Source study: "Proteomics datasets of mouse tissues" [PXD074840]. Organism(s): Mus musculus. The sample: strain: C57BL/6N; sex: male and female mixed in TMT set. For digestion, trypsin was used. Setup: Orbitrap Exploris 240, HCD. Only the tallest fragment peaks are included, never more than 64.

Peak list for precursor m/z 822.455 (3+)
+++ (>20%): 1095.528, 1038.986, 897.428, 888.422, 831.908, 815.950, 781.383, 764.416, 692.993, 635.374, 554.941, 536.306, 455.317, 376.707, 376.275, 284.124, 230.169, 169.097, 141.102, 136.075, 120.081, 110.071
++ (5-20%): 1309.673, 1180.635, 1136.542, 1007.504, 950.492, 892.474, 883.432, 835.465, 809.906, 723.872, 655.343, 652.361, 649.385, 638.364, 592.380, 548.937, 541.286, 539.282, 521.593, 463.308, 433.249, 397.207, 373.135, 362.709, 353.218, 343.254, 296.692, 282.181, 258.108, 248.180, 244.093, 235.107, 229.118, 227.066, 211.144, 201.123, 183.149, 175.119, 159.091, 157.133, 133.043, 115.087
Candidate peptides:
- (tmt)-LSEK(tmt)EEEIVDWWSK(tmt) (highly likely)
Chemical formula: C105[13C]12H180N21[15N]3O33
Theoretical neutral mass: 2464.3458 Da
Share of listed intensity explained: 16%
Cleavages seen: 7 of 13
Taxon: Mus musculus
Neutral mass: 2464.343 Da
Order not shown by the fragments: S2-E7, I8-V9
Peak identities: 159.091 imm. W; 230.169 whole tag; 343.254 b1; 376.275 y1; 463.308 y2; 649.385 y3; 652.361 b7 2+; 815.950 b10 2+; 835.465 y4; 950.492 y5